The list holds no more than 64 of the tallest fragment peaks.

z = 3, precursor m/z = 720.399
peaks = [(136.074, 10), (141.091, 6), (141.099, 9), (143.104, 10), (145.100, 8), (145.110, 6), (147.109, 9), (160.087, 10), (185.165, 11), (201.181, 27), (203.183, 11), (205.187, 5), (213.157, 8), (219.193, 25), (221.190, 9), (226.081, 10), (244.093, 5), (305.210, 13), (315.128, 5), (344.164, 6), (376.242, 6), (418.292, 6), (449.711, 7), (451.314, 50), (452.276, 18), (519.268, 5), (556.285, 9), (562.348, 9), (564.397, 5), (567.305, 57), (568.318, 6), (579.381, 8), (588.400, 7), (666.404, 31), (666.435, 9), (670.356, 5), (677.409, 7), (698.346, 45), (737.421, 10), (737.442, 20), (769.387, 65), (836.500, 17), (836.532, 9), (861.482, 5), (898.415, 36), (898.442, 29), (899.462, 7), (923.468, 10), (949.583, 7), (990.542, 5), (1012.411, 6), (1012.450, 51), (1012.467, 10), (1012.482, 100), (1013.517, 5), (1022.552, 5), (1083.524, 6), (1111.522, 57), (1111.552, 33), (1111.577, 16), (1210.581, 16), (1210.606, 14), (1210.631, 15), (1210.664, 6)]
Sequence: [+304.2054]-FDMAENVVIVASQK[+304.2054] (very strong)
Modified residues: an iTRAQ 8-plex tag on the N-terminus and an iTRAQ 8-plex tag on K14
Chemical formula: C82[13C]14H159N23[15N]2O28S
Calculated monoisotopic mass: 2158.1917 Da
Explained intensity: 45%
Bonds covered: 13 of 13
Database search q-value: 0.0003
Source protein: E3 ubiquitin-protein ligase HUWE1 (Huwe1, Q7TMY8)
Precursor neutral mass: 2158.175 Da
Interpreted peaks: 185.17 = internal-VI-28, 213.16 = internal-VI, 226.08 = internal-EN-18, 244.09 = internal-EN, 305.21 = cleaved tag, 315.13 = internal-AEN, 451.31 = y1, 452.28 = b1, 562.35 = y2-17, 567.31 = b2, 579.38 = y2, 666.40 = y3, 670.36 = a3, 698.35 = b3, 737.44 = y4, 769.39 = b4, 836.50 = y5, 898.42 = b5, 949.58 = y6, 1012.47 = b6, 1111.55 = b7, 1210.61 = b8

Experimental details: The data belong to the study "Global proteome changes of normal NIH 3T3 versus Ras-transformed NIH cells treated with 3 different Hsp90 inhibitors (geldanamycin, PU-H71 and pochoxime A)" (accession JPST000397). The sample originates from Mus musculus. Recorded for this sample: material: cultured fibroblast cells; time: 24 h treatment; medium: DMEM with 10% fetal bovine serum; mixed in run: normal NIH-3T3 and Ras-transformed NIH-3T3 cells treated with vehicle (DMSO), geldanamycin, PU-H71 or pochoxime A. Protease used: trypsin. Data were collected on TripleTOF 5600.